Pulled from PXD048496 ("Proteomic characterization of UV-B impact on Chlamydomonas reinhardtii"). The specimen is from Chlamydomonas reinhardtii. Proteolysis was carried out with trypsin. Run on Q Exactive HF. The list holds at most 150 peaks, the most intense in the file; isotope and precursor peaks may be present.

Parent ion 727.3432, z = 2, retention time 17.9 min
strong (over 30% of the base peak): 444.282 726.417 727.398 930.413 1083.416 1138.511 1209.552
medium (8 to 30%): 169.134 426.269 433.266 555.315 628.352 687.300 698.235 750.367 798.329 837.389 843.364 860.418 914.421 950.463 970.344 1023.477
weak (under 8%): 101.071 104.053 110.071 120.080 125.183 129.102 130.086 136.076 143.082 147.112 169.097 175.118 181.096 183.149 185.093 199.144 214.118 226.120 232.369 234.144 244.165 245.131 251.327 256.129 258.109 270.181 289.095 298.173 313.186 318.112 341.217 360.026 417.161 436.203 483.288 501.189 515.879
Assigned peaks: 101.07 is immonium Q; 104.05 is immonium M; 129.10 is y_1-H2O; 130.09 is y_1-NH3; 136.08 is immonium Y; 147.11 is y_1; 226.12 is int(QP); 234.14 is y_2; 245.13 is b_2; 289.10 is int(C(+57.02)Q); 298.17 is int(PLS); 318.11 is int(MAD); 426.27 is y_4-H2O; 444.28 is y_4; 555.32 is y_5-NH3; 860.42 is y_7; 1023.48 is y_8; 1138.51 is y_9; 1209.55 is y_10
Sequences that fit: {"IMADYC(+57.02)QQPLSK": "99%"}
Modified residues: carbamidomethylation on C6
Elemental formula: C62H100N16O20S2
Theoretical neutral mass: 1452.6741 Da
Error: -1.6 ppm
Intensity explained: 34%
Backbone bonds with an ion: 7 of 11
Protein: ATP-dependent Clp protease proteolytic subunit (CHLRE_12g500950v5, A8IJ60)
Location: 199-210
Species: Chlamydomonas reinhardtii
Observed mass: 1452.672 Da
Order taken from the database: I1-M2, C6-Q8, P9-L10